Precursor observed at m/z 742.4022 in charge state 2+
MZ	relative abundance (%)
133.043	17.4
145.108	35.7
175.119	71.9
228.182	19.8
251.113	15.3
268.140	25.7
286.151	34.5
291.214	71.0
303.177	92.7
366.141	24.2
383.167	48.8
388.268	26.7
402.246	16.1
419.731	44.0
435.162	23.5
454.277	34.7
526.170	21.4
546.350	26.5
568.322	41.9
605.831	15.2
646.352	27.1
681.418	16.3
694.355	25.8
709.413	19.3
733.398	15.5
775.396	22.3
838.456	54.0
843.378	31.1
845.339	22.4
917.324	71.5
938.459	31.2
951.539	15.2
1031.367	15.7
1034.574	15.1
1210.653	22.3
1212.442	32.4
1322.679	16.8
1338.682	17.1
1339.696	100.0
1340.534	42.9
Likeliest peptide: (+144.10)-EK(+144.10)YEITEQR
Confidence: almost certain
Modifications: an iTRAQ 4-plex tag on the N-terminus and an iTRAQ 4-plex tag on K2
Elemental formula: C59[13C]6H106N16[15N]2O21
Monoisotopic mass: 1482.7922 Da
Precursor mass error: -1.6 ppm
Organism: Mus musculus
Measured neutral mass: 1482.790 Da
Peaks accounted for:
- 303.177: y2
- 175.119: y1
- 838.456: b4
- 419.731: b4 2+
- 145.108: intact tag
- 286.151: y2-NH3
- 938.459: y7
- 646.352: y5
- 546.350: b2
- 775.396: y6
- 1210.653: y8
- 709.413: b3
- 681.418: a3
- 733.398: prec-H2O 2+
- 605.831: y8 2+
- 951.539: b5
- 1034.574: b6-H2O

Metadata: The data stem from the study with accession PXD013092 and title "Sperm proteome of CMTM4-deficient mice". In terms of species, the sample is from Mus musculus. Conditions of this sample: material: sperm; itraq mix: Cmtm4 knockout and wild type. The sample was digested using trypsin. Data acquired on Q Exactive.